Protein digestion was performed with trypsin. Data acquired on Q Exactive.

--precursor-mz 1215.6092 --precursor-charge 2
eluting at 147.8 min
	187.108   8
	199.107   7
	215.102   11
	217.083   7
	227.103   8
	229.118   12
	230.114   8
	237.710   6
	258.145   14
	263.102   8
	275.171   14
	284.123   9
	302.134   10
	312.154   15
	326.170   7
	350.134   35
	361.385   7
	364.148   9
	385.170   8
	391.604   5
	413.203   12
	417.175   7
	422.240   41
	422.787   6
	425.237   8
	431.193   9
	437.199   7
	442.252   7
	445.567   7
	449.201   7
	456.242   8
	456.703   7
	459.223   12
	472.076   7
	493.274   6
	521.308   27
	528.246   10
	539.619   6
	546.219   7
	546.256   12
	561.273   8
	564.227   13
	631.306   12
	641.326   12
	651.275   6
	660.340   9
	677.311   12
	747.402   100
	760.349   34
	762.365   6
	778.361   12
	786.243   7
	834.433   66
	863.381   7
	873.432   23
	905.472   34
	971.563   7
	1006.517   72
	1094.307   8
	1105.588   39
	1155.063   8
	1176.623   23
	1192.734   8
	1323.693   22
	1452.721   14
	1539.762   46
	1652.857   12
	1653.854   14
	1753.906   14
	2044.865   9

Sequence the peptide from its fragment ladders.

The precursor is at m/z 1215.6092, its charge is 2+, and its neutral mass is 2429.204 Da.

y ions in order from the C-terminus, measured from water plus a proton (19.018):
y2 275.171: +256.153 = maybe K + Q; order not shown
y3 422.240: +147.069 = F
y4 521.308: +99.068 = V
y6 747.402: +226.094 = maybe E + P; order not shown
y7 834.433: +87.031 = S
y8 905.472: +71.039 = A
y9 1006.517: +101.045 = T
y10 1105.588: +99.071 = V
y11 1176.623: +71.035 = A
y12 1323.693: +147.070 = F
y13 1452.721: +129.028 = E
y14 1539.762: +87.041 = S
y15 1652.857: +113.095 = L/I
y16 1753.906: +101.049 = T
Last y ion to MH+: 676.31 = a gap of unknown composition

From a start of one proton (1.007), the b ions read from the N-terminal end:
b2 215.102: +214.095 = maybe D + V; order not shown
b3 302.134: +87.032 = S
b4 449.201: +147.067 = F
b5 564.227: +115.026 = D
b6 677.311: +113.084 = L/I
b7 778.361: +101.050 = T

The steps fix <214.095>SFDLTLSEFAVTAS<226.094>VF<256.153>, where a mass stands for residues that they leave open. Read L as L or I.

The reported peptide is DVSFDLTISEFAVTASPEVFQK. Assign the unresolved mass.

214.095: DV, 214.095 by calculation
226.094: PE, 226.095 by calculation
256.153: QK, 256.154 by calculation
Peptide mass: 2429.200 Da (calculated).

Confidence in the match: firm
Matched peaks: 275.171 -> y2 +QK, 422.240 -> y3 +F, 521.308 -> y4 +V, 747.402 -> y6 +PE, 834.433 -> y7 +S, 905.472 -> y8 +A, 1006.517 -> y9 +T, 1105.588 -> y10 +V, 1176.623 -> y11 +A, 1323.693 -> y12 +F, 1452.721 -> y13 +E, 1539.762 -> y14 +S, 1652.857 -> y15 +I, 1753.906 -> y16 +T, 215.102 -> b2 +DV, 302.134 -> b3 +S, 449.201 -> b4 +F, 564.227 -> b5 +D, 677.311 -> b6 +L, 778.361 -> b7 +T, 258.145 -> y2-NH3, 284.123 -> b3-H2O, 431.193 -> b4-H2O, 546.219 -> b5-H2O, 760.349 -> b7-H2O, 873.432 -> b8-H2O, 187.108 -> a2, 199.107 -> internal PE-CO, 217.083 -> internal SE, 227.103 -> internal PE, 229.118 -> internal DL, 263.102 -> internal FD, 326.170 -> internal PEV, 350.134 -> internal SFD, 364.148 -> internal SEF, 385.170 -> internal ASPE, 413.203 -> internal SPEV, 1653.854 -> y15 isotope